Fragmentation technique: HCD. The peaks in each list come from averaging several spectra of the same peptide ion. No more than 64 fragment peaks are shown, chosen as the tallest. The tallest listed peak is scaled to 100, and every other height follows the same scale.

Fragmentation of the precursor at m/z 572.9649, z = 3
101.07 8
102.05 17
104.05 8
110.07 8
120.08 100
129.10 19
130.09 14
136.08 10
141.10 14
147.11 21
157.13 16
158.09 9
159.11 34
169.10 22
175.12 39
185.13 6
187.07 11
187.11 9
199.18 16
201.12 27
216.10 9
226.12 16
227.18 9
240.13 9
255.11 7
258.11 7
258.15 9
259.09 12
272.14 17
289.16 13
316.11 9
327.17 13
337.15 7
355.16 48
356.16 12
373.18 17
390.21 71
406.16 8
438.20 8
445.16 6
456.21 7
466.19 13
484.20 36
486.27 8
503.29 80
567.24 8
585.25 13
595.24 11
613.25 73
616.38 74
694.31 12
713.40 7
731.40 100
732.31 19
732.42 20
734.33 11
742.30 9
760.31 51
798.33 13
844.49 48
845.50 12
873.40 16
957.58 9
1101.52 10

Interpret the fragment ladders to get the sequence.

The neutral mass calculated from the precursor m/z 572.9649 and charge 3+ is 1715.873 Da.

y fragments, read from the C-terminus, starting with one water and one proton (19.018):
y1 175.12: +156.10 = R
y2 289.16: +114.04 = N
y3 390.21: +101.05 = T
y4 503.29: +113.08 = L/I
y5 616.38: +113.09 = L/I
y6 731.40: +115.02 = D
y7 844.49: +113.09 = L/I
y8 957.58: +113.09 = L/I
What is left from the last y ion to MH+: 759.30 = a stretch of undetermined residues

Reading the b ions from the N-terminus, with a proton (1.007) as the start:
b2 169.10: +168.09 = a gap that could be A + P
b3 226.12: +57.02 = G
b4 355.16: +129.04 = E
b5 484.20: +129.04 = E
b6 613.25: +129.05 = E
b7 760.31: +147.06 = F
b8 873.40: +113.09 = L/I
b10 1101.52: +228.12 = a gap that could be D + L/I, or E + V

These steps get as far as (168.09 Da)GEEEFLLDLLTNR, leaving the gaps open. I and L are not distinguished.

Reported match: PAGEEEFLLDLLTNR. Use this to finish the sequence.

- PA: calculated 168.090, observed 168.09
Whole peptide: calculated 1715.873 Da, measured 1715.873.

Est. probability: 99%
Interpreted peaks:
* 175.12 = y1
* 289.16 = y2
* 390.21 = y3
* 503.29 = y4
* 616.38 = y5
* 731.40 = y6
* 844.49 = y7
* 957.58 = y8
* 169.10 = b2
* 226.12 = b3
* 355.16 = b4
* 484.20 = b5
* 613.25 = b6
* 760.31 = b7
* 873.40 = b8
* 1101.52 = b10
* 158.09 = y1-NH3
* 272.14 = y2-NH3
* 373.18 = y3-NH3
* 486.27 = y4-NH3
* 713.40 = y6-H2O
* 337.15 = b4-H2O
* 466.19 = b5-H2O
* 595.24 = b6-H2O
* 742.30 = b7-H2O
* 141.10 = a2
* 327.17 = a4
* 456.21 = a5
* 585.25 = a6
* 187.07 = int(GE)
* 199.18 = int(LL-CO)
* 216.10 = int(TN)
* 227.18 = int(LL)
* 258.11 = int(AGE)
* 259.09 = int(EE)
* 316.11 = int(GEE)
* 406.16 = int(EEF)
* 445.16 = int(GEEE)
* 102.05 = imm E
* 120.08 = imm F
* 356.16 = b4 M+1
* 732.42 = y6 M+1
* 845.50 = y7 M+1